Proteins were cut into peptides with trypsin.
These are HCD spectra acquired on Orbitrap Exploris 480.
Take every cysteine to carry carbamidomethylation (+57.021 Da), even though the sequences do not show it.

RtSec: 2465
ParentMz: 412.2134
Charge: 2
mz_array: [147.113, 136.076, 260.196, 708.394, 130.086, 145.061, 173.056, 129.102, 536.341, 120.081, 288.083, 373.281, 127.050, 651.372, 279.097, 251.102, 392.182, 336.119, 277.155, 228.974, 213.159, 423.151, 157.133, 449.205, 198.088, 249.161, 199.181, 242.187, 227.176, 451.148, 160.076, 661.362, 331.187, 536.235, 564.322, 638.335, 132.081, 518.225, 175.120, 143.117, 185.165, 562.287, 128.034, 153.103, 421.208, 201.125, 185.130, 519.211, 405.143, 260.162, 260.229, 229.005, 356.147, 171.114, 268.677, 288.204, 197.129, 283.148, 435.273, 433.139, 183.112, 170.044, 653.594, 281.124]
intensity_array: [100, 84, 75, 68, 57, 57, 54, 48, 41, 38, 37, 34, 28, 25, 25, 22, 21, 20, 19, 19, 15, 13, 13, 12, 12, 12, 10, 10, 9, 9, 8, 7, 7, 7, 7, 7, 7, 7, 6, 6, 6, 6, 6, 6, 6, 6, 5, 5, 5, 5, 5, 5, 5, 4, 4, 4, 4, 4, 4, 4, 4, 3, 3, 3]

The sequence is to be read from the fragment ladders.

With a charge of 2+, the precursor at m/z 412.2134 amounts to 822.412 Da as a neutral molecule.

Start at 19.018 (water plus a proton) and follow the y series from the C-terminus:
y1 147.113: +128.095 = K
y2 260.196: +113.083 = L/I
y3 373.281: +113.085 = L/I
y4 536.341: +163.060 = Y
y5 651.372: +115.031 = D
y6 708.394: +57.022 = G
How far from the last y ion to MH+? 115.03 = D

b series, N-terminal residue first, counted from a proton (1.007):
b2 173.056: +172.049 = a gap that may be D + G (this step gives no order)
b3 288.083: +115.027 = D
b4 451.148: +163.065 = Y
MH+ minus water minus the last b ion: 354.26 = an unread stretch

DGDYLLK matches; calculated mass 822.412 Da. The mass differences alone cannot distinguish L from I.

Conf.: near certain
Ions assigned:
mz,ion
129.102,y1-H2O
130.086,y1-NH3
136.076,immonium Y
145.061,a2
147.113,y1
173.056,b2
199.181,int(LL-CO)
227.176,int(LL)
242.187,y2-H2O
249.161,int(YL-CO)
251.102,int(DY-CO)
260.162,y4-NH3(2+)
260.196,y2
268.677,y4(2+)
277.155,int(YL)
279.097,int(DY)
288.083,b3
336.119,int(GDY)
373.281,y3
392.182,int(DYL)
423.151,a4
433.139,b4-H2O
449.205,int(GDYL)
451.148,b4
536.341,y4
651.372,y5
708.394,y6